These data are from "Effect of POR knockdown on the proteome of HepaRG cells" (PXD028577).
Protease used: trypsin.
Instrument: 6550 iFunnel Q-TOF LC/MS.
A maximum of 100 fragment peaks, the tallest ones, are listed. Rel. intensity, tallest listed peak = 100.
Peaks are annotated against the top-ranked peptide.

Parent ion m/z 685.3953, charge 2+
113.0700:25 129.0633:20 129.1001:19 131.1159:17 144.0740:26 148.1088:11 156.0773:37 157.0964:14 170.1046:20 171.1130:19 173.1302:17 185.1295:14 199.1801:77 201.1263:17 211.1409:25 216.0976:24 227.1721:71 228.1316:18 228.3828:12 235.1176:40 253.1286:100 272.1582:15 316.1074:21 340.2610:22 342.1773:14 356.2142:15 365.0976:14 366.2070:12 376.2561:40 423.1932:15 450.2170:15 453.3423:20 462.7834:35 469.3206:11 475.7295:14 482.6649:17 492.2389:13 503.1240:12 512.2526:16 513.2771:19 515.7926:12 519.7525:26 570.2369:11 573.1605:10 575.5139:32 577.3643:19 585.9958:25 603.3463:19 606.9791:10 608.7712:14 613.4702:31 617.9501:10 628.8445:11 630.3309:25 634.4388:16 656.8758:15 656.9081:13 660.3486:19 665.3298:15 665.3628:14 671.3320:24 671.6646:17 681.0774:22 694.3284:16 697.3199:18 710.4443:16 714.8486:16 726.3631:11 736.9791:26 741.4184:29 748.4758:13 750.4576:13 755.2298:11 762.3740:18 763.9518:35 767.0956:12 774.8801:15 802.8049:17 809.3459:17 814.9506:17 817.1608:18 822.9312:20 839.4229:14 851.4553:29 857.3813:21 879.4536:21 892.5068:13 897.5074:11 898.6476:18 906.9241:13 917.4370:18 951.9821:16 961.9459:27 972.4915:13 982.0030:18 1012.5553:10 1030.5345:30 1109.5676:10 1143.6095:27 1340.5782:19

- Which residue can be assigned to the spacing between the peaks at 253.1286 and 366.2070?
  The interval measures 113.0784 and matches leucine or isoleucine (L/I), residue mass 113.0841.

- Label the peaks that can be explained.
  - y1, 156.0773
- a2, 199.1801
- b2, 227.1721
- y2-H2O, 235.1176
- y2, 253.1286
- b3, 340.2610
- internal-LLE, 356.2142
- y3, 366.2070
- y7-H2O^2, 450.2170
- b4, 453.3423
- y4, 513.2771
- y10^2, 628.8445
- y5, 660.3486
- b6, 710.4443
- y7, 917.4370
- y8, 1030.5345
- y9, 1143.6095

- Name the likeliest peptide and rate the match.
  ILLLEQFFLPH (99%)

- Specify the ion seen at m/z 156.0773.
  The ion observed at m/z 156.0773 is y1. It represents the last residue (H), charge 1+.